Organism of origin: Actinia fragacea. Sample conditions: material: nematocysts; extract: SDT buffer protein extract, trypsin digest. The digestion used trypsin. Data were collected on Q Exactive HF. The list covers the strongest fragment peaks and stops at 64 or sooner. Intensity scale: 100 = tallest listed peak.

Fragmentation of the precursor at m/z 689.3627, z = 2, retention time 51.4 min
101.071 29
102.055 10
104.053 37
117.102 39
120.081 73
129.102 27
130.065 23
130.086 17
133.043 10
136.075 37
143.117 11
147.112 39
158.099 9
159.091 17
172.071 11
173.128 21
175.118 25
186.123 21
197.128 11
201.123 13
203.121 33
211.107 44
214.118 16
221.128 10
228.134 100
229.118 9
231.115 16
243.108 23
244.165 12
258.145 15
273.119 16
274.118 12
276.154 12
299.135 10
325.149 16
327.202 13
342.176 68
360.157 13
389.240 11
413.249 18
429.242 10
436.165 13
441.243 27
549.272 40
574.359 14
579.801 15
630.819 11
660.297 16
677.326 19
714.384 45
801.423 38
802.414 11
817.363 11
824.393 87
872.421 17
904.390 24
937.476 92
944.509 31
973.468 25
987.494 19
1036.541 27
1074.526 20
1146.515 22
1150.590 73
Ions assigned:
101.071  immonium Q
102.055  immonium E
120.081  immonium F
129.102  y1-H2O
130.086  y1-NH3
133.043  immonium C(cam)
147.112  y1
186.123  internal NV-CO
211.107  b2-NH3
214.118  internal NV
228.134  b2
243.108  internal QN
258.145  y2-H2O
276.154  y2
325.149  b3-NH3
327.202  internal NVI
342.176  b3
389.240  y3
413.249  a4
436.165  internal FQC(cam)
441.243  b4
549.272  y4
630.819  y10-H2O++
660.297  y5-NH3
677.326  y5
824.393  y6
937.476  y7
1036.541  y8
1150.590  y9
Top hit: VQNVIFQC(cam)IEK [firm, 99%]
Modifications: carbamidomethylation on C8
Formula: C61H100N16O18S
Monoisotopic mass: 1376.7122 Da
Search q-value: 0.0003
Source protein: Rho GTPase-activating protein 26-like (LOC116296252, A0A6P8HXH7)
Residues: 431-441
Measured neutral mass: 1376.711 Da